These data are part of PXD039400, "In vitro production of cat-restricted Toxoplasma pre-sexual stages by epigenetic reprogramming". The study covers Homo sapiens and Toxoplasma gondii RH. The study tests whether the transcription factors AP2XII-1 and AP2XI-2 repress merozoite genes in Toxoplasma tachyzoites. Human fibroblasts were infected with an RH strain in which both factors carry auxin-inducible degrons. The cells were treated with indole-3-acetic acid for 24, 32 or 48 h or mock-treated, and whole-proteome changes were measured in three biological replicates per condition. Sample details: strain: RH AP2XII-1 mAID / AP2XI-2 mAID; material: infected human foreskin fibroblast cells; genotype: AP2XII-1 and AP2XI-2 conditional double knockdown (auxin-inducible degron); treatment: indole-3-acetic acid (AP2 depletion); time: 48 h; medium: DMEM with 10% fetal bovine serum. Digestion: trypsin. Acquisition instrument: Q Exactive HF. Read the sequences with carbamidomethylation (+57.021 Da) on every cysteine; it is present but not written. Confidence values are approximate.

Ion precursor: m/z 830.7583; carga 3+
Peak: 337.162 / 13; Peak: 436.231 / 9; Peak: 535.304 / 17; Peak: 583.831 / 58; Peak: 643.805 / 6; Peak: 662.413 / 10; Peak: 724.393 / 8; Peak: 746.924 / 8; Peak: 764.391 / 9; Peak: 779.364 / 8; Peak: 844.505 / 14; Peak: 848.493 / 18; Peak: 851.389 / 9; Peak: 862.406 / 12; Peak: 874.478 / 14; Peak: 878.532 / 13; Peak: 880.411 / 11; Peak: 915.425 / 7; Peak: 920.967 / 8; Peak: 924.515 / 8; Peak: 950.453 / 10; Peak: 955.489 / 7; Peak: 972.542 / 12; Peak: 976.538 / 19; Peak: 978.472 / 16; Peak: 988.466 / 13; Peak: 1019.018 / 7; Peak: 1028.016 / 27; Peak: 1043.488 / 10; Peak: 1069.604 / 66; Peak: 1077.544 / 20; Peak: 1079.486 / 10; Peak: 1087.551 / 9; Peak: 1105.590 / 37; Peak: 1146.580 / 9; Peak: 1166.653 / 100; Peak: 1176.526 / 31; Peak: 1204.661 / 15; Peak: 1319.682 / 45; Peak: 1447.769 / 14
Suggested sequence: AQHVVDETYKDVEQWTTLSIK - 99%
Mods: none | Chemical formula: C111H172N28O37 | Theoretical neutral mass: 2489.2438 Da | Mass error: +3.7 ppm | Bonds covered: 14 of 20 | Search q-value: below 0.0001 | Order not fixed by the main ion series: A1-Q2, T16-K21
Identified fragments:
| m/z | ion |
|---|---|
| 337.16 | b3 |
| 436.23 | b4 |
| 535.30 | b5 |
| 643.81 | b11++ |
| 662.41 | y6 |
| 724.39 | y12++ |
| 764.39 | y19+++ |
| 779.36 | b7 |
| 848.49 | y7 |
| 862.41 | b8-H2O |
| 880.41 | b8 |
| 920.97 | y15++ |
| 976.54 | y8 |
| 978.47 | y16++ |
| 1019.02 | y17-H2O++ |
| 1028.02 | y17++ |
| 1043.49 | b9 |
| 1077.54 | y18++ |
| 1105.59 | y9 |
| 1204.66 | y10 |
| 1319.68 | y11 |
| 1447.77 | y12 |